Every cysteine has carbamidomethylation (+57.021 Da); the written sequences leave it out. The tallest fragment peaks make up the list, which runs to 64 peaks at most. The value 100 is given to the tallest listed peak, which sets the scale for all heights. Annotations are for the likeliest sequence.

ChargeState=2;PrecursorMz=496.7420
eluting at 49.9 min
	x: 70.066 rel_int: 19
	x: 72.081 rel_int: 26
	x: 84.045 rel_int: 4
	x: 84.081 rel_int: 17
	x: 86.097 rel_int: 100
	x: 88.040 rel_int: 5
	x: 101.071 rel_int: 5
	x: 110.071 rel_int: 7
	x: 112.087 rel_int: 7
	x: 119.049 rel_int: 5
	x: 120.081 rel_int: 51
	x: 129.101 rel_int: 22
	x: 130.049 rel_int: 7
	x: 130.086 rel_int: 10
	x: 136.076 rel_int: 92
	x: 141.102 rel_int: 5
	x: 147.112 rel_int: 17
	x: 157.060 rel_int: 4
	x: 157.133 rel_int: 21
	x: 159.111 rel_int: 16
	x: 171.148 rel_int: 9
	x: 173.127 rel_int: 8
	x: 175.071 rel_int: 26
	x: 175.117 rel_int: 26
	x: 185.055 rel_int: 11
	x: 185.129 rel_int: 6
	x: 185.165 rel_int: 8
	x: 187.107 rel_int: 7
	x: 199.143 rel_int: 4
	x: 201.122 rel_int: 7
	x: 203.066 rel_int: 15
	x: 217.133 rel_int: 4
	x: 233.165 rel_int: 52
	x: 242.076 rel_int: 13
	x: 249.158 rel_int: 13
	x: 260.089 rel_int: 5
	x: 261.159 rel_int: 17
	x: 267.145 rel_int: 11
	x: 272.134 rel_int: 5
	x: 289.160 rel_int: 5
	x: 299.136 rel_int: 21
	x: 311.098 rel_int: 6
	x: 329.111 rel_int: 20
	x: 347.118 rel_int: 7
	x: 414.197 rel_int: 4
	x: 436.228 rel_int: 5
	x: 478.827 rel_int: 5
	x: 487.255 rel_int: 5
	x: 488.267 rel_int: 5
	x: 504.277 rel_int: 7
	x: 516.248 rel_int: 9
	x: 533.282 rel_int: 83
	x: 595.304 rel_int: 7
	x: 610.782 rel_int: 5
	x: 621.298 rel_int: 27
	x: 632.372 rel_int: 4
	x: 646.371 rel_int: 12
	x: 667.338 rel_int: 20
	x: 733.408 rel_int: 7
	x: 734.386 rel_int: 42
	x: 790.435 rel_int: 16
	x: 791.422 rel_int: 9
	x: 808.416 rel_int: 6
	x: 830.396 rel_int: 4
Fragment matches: 70.066 immonium P, 86.097 immonium L/I, 88.040 a(1), 112.087 immonium R-NH3, 120.081 immonium F, 173.127 internal SL-CO, 175.071 a(2), 175.117 y(1), 185.055 b(2)-H2O, 201.122 internal SL, 203.066 b(2), 242.076 b(3)-H2O, 260.089 b(3), 267.145 y(4)^2, 272.134 y(2)-NH3, 289.160 y(2), 329.111 b(4)-H2O, 347.118 b(4), 436.228 y(3), 516.248 y(4)-NH3, 533.282 y(4), 646.371 y(5), 733.408 y(6), 790.435 y(7)
Match: DSGSLPFNR (confidence 99%)
Molecular formula: C42H65N13O15
Error: -2.9 ppm
Share of listed intensity explained: 46%
Backbone bonds with an ion: 7 of 8
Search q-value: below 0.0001
Protein: Vacuole morphology and inheritance protein 14 (VAC14, Q06708)
Position in protein: 864-872
Taxon: Saccharomyces cerevisiae
Order not shown by the fragments: D1-S2

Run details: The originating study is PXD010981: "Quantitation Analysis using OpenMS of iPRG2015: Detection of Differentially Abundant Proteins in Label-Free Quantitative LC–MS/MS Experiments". Species of origin: Saccharomyces cerevisiae. The sample: strain: S288c (ATCC 204508); material: tryptic digest of whole cells with spiked-in protein digests; spike-in mixture: sample 1. For digestion, trypsin was used. Instrument = Q Exactive; fragmentation = HCD.